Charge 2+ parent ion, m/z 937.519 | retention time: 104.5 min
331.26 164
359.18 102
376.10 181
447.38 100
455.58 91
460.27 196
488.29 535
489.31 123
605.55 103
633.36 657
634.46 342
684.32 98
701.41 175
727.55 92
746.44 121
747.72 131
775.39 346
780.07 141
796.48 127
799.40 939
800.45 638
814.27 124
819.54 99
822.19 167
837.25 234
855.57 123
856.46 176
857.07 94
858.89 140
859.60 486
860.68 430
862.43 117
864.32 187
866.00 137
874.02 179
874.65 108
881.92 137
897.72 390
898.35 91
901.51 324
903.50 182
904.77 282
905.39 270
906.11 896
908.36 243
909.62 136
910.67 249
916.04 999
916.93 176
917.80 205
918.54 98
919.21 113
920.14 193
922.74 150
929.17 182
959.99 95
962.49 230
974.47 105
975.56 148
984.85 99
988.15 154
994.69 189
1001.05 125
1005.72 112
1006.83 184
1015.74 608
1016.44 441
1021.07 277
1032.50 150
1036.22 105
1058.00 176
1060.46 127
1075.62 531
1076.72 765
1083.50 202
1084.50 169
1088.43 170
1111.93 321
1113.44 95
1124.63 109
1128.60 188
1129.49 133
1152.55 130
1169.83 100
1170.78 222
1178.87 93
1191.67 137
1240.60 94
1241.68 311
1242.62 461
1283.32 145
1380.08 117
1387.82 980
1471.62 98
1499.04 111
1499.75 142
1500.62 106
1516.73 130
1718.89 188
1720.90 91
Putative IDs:
  [TMT6plex]-EEPVDTDLIWAK[TMT6plex], secure, 99%
Modifications: a TMT 6/10/11-plex tag on the N-terminus and a TMT 6/10/11-plex tag on K12 | Monoisotopic mass: 1873.0239 Da | Matched intensity: 22% | From protein: Calpain-15 (CAPN15, O75808) | Position in protein: 670-681 | Protein's organism: Homo sapiens | Precursor neutral mass: 1873.023 Da
Fragment ions: 447.38 is y2+ | 633.36 is y3+ | 746.44 is y4+ | 859.60 is y5+ | 974.47 is y6+ | 1075.62 is y7+ | 359.18 is b1+ | 488.29 is b2+ | 684.32 is b4+ | 799.40 is b5+ | 1128.60 is b8+ | 1241.68 is b9+ | 331.26 is a1+ | 460.27 is a2+ | 489.31 is b2+ isotope | 634.46 is y3+ isotope | 1129.49 is b8+ isotope

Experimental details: Sample species: Homo sapiens. Proteins were cut into peptides with trypsin. Recorded with CID fragmentation (instrument: Orbitrap Fusion Lumos). Expect fragment mass errors of up to 0.5 m/z.